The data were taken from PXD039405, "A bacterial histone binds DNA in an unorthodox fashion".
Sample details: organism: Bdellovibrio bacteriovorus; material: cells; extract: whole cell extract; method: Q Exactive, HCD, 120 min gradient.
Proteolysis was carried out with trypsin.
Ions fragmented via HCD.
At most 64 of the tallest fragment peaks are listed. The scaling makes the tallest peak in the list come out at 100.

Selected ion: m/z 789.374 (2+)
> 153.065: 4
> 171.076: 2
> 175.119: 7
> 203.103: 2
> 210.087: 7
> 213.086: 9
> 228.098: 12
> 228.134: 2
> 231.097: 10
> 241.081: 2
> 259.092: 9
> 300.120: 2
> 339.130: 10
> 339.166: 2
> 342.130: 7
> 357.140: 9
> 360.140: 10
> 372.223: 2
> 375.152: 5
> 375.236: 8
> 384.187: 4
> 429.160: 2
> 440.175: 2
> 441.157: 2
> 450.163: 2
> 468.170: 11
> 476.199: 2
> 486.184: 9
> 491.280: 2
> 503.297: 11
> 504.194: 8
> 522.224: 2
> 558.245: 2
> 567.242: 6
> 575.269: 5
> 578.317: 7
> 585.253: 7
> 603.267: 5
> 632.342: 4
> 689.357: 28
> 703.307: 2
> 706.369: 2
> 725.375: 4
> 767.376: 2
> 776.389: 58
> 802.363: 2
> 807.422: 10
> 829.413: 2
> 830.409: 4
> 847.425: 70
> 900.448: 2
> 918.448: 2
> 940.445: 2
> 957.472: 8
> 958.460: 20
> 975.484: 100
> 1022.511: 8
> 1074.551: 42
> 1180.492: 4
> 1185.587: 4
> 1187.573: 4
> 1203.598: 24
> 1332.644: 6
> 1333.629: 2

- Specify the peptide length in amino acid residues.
  15 amino acid residues.

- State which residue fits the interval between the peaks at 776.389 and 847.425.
  Taking the difference yields 71.036, in agreement with alanine (A), residue mass 71.037.

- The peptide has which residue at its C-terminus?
  Arginine, i.e. R.

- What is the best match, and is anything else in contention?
  GSTEEVQASGEQSLR, 99%

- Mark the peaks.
  175.119 = y1 | 203.103 = TE-CO internal | 213.086 = TE-H2O internal | 228.098 = b3-H2O | 228.134 = VQ internal | 231.097 = TE internal | 241.081 = EE-H2O internal | 259.092 = EE internal | 342.130 = TEE-H2O internal | 357.140 = b4-H2O | 360.140 = TEE internal | 375.152 = b4 | 375.236 = y3 | 476.199 = a5 | 486.184 = b5-H2O | 503.297 = y4 | 504.194 = b5 | 575.269 = a6 | 585.253 = b6-H2O | 603.267 = b6 | 632.342 = y5 | 689.357 = y6 | 776.389 = y7 | 802.363 = b8 | 829.413 = y8-H2O | 830.409 = y8-NH3 | 847.425 = y8 | 957.472 = y9-H2O | 958.460 = y9-NH3 | 975.484 = y9 | 1074.551 = y10 | 1185.587 = y11-H2O | 1203.598 = y11 | 1332.644 = y12

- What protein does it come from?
  Protein containing CheY-like receiver (Bd2469, Q6MKD1, Bdellovibrio bacteriovorus), residues 162 to 176.